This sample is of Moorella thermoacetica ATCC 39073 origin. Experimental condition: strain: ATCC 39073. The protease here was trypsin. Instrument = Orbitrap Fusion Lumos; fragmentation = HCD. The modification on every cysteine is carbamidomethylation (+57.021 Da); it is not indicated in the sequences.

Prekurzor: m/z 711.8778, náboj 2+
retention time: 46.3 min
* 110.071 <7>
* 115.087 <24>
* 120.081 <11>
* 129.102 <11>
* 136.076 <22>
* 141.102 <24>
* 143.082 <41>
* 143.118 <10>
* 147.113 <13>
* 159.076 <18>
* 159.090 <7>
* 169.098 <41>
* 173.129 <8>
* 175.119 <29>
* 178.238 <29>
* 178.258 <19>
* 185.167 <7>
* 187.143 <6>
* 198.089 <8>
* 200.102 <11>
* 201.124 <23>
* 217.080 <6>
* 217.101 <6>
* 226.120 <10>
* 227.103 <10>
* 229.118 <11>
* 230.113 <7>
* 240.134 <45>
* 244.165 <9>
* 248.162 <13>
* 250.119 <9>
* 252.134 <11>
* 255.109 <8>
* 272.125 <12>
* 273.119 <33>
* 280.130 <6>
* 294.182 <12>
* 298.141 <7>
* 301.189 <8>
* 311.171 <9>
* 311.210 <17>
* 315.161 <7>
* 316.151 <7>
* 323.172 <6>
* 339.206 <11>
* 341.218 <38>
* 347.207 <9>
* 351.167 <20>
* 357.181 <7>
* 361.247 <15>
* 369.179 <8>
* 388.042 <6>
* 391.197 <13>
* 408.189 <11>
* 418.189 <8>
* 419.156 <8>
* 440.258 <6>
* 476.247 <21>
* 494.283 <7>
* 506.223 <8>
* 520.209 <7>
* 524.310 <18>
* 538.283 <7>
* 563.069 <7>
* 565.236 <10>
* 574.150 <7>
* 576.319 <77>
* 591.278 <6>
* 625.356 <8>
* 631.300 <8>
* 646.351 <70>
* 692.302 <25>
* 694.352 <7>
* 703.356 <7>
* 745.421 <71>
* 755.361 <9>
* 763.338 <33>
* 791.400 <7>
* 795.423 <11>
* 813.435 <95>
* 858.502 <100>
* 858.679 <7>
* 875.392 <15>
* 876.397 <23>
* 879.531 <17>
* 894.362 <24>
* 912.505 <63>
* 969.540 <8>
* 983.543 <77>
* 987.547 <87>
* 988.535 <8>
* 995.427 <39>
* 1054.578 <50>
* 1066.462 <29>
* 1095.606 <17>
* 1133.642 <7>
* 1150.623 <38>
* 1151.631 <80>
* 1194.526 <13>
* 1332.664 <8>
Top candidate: AAEPAAVTSTYLTK (0.99)
PTMs: none; Formula: C63H103N15O22; Monoisotopic mass: 1421.7402 Da; Precursor mass error: +0.6 ppm; Intensity explained: 35%; Precursor neutral mass: 1421.741 Da; Stretches of unproven order: T8-S9
Peak assignments: y1 (147.113), y2 (248.162), y3 (361.247), y4 (524.310), y5 (625.356), y7 (813.435), y8 (912.505), y9 (983.543), y10 (1054.578), y11 (1151.631), y11²⁺ (576.319), b2 (143.082), b3 (272.125), b4 (369.179), y1-H2O (129.102), y7-H2O (795.423), b4-H2O (351.167), a2 (115.087), internal PAA (240.134), internal AEP-H2O (280.130), internal AEP (298.141), imm Y (136.076)